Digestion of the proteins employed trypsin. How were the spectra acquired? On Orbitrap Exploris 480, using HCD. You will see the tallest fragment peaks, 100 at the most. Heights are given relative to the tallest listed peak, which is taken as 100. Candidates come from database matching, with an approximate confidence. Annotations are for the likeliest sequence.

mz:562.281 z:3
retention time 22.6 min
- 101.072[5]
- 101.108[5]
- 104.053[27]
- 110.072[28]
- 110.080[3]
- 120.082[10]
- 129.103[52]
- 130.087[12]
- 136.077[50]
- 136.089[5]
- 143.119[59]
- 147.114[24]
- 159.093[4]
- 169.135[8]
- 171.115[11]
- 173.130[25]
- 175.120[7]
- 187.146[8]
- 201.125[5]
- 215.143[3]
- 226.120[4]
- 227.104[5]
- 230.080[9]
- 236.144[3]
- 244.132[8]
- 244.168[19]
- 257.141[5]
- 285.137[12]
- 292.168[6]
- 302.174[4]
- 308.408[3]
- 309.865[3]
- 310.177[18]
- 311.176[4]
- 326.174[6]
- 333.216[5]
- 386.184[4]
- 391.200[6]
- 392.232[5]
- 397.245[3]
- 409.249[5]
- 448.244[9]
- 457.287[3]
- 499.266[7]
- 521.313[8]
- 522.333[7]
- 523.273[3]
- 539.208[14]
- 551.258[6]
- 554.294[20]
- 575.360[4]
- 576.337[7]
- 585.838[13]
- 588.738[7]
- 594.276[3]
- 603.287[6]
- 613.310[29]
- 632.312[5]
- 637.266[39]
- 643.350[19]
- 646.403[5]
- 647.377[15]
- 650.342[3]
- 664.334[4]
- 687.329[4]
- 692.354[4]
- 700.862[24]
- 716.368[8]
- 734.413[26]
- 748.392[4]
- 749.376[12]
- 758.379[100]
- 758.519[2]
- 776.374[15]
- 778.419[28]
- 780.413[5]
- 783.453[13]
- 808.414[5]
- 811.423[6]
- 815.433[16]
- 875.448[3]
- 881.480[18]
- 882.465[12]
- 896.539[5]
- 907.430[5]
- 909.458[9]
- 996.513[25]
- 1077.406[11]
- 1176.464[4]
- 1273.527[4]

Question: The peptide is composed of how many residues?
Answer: 14 residues in total.

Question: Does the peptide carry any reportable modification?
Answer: No, there is none to report.

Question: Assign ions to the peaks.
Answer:
ion	m/z
Imm-K	101.108
Imm-M	104.053
Imm-H	110.072
Imm-F	120.082
y1-H2O	129.103
y1-NH3	130.087
Imm-Y	136.077
y1	147.114
a2	257.141
b2	285.137
y3	333.216
b3	386.184
y4	448.244
b4	499.266
y5	576.337
b5	613.310
y6	647.377
y12++	700.862
b6-H2O	758.379
b6	776.374
y7	778.419
b7	907.430
y8	909.458

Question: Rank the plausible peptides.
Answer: {"HFTINYMMAKDSVK": "99%"}
Looks chimeric with: KDFPDLVYK, 2+, precursor 562.81. Ions: b2 244.132, y2 310.177, b3 391.200, y3 409.249, y4 522.333, b6 716.368, y6 734.413, b7 815.433, y7 881.480, y8 996.513